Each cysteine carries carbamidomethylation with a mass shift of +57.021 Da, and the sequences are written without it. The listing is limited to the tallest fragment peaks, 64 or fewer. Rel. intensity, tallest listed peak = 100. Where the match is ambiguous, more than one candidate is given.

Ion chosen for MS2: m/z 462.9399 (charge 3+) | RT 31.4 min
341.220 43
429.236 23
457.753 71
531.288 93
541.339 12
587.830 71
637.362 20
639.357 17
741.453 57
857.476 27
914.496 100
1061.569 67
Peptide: IVIFGPNKLEEK, probability 90%
Chemical formula: C65H107N15O18 | Error: +4.3 ppm | Matched intensity: 75% | Source protein: ATPase 1, plasma membrane-type (AHA1, P20649) | Species: Arabidopsis thaliana | Observed mass: 1385.798 Da | Order taken from the database: P6-K12
Labelled peaks: 914.496: y8 | 531.288: y9++ | 587.830: y10++ | 457.753: y8++ | 1061.569: y9 | 857.476: y7 | 637.362: y11++

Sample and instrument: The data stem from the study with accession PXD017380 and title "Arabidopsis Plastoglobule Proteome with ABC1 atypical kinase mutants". The specimen is from Arabidopsis thaliana. Sample conditions: strain: Col-0; time: 2.5 weeks growth; medium: soil, 16 hour photoperiod. The peptides result from digestion with trypsin. Instrument for these spectra: Q Exactive.